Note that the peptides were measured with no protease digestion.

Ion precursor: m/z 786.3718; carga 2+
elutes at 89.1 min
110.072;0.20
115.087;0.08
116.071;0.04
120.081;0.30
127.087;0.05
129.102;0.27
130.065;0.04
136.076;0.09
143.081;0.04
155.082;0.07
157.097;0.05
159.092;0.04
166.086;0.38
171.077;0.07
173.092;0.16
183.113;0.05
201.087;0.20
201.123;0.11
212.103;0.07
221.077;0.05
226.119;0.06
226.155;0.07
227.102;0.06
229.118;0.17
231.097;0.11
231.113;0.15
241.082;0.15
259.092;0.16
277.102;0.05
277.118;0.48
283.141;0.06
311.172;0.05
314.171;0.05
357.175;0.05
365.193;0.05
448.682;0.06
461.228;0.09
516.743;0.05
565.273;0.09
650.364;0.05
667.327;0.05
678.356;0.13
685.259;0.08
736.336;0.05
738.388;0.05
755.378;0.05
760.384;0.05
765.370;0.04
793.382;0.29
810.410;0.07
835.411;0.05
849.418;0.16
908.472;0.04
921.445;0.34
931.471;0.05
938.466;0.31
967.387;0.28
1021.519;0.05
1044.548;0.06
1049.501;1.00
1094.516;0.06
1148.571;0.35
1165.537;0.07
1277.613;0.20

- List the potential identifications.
  AELGGHLDQQVEEF, probability 99%

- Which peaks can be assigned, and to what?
  110.072 (imm H); 120.081 (imm F); 166.086 (y1); 173.092 (a2); 201.087 (b2); 201.123 (int LD-CO); 229.118 (int LD); 231.097 (int EE-CO); 241.082 (int EE-H2O); 259.092 (int EE); 277.118 (y2-H2O); 314.171 (b3); 357.175 (int LDQ); 365.193 (int LGGH); 461.228 (b9²⁺); 516.743 (b10-NH3²⁺); 565.273 (b6); 650.364 (a7); 678.356 (b7); 793.382 (b8); 921.445 (b9); 1049.501 (b10); 1148.571 (b11); 1277.613 (b12)